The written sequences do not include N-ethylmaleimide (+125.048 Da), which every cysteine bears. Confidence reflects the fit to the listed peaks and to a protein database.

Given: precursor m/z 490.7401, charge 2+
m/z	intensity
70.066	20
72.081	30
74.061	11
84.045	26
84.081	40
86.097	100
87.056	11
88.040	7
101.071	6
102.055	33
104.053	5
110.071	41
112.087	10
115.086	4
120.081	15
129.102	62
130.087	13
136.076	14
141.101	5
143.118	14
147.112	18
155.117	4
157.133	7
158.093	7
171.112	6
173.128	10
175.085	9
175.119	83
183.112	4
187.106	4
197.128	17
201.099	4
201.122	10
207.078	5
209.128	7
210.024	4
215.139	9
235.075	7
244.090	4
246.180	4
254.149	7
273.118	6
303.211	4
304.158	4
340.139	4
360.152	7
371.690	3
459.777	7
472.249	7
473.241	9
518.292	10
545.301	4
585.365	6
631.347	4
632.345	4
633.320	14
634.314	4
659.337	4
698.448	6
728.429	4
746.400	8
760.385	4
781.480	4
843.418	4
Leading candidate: M[Oxidation]SLDTIER (0.99)
Modifications: oxidation on M1
Chemical formula: C39H69N11O16S
Theoretical neutral mass: 979.4644 Da
Error: +1.2 ppm
Explained intensity: 40%
Source protein: Carnitine O-palmitoyltransferase 1, muscle isoform (Cpt1b, Q63704)
Organism: Rattus norvegicus
Precursor neutral mass: 979.466 Da
Order not shown by the fragments: M1-S2, T5-I6
Peak labels:
y(1) 175.119
y(2) 304.158
y(4) 518.292
y(5) 633.320
y(6) 746.400
b(2) 235.075
y(1)-NH3 158.093
a(2) 207.078
immonium T 74.061
immonium E-H2O 84.045
immonium L/I 86.097
immonium D 88.040
immonium E 102.055
immonium M 104.053
immonium R-NH3 112.087

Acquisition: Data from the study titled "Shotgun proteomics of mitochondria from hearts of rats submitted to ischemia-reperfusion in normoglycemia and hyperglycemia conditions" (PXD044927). This sample is of Rattus norvegicus origin. Conditions of this sample: material: cardiac mitochondria; treatment: ex vivo ischemia-reperfusion; medium: hyperglycemic Krebs-Henseleit buffer. The protease used was trypsin. The mass spectrometer was Q Exactive HF.